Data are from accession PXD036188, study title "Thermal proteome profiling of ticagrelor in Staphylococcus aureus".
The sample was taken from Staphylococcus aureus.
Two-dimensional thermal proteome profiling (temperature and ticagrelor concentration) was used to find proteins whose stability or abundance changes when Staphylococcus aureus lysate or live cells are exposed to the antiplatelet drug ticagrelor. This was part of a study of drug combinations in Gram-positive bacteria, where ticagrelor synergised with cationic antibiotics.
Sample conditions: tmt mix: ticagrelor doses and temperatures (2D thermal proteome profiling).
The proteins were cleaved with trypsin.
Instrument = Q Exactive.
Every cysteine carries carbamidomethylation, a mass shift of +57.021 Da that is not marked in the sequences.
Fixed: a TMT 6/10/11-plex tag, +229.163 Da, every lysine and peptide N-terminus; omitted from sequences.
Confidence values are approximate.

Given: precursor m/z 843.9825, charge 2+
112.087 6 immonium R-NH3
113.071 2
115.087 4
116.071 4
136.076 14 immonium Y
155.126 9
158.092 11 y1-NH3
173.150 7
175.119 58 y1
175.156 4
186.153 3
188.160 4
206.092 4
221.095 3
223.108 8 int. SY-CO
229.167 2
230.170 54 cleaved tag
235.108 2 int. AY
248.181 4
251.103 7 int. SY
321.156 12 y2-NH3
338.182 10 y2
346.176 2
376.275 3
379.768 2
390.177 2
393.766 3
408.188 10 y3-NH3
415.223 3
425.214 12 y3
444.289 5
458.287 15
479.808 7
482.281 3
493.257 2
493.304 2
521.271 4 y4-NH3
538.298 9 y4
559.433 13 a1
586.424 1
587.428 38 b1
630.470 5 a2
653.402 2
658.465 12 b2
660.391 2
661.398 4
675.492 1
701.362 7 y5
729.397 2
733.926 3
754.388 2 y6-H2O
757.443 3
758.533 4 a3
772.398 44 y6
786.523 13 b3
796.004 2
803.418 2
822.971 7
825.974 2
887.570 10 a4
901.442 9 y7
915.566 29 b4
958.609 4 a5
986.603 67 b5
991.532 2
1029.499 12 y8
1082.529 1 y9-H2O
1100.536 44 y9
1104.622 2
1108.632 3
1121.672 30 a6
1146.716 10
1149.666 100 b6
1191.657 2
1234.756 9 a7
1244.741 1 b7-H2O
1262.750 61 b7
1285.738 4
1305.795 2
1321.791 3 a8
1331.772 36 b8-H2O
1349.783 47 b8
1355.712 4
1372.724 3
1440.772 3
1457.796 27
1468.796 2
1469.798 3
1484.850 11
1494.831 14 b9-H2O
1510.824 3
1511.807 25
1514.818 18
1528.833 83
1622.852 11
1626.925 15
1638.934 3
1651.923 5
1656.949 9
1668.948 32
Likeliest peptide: KAQEAYLSYR 99%
Formula: C71[13C]8H125N17[15N]2O21
Calculated mass: 1685.9507 Da
Precursor error: -0.1 ppm
Share of listed intensity explained: 67%
Cleavages seen: 9 of 9
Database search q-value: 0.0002
Precursor neutral mass: 1685.950 Da
Residues whose order the peaks leave open: none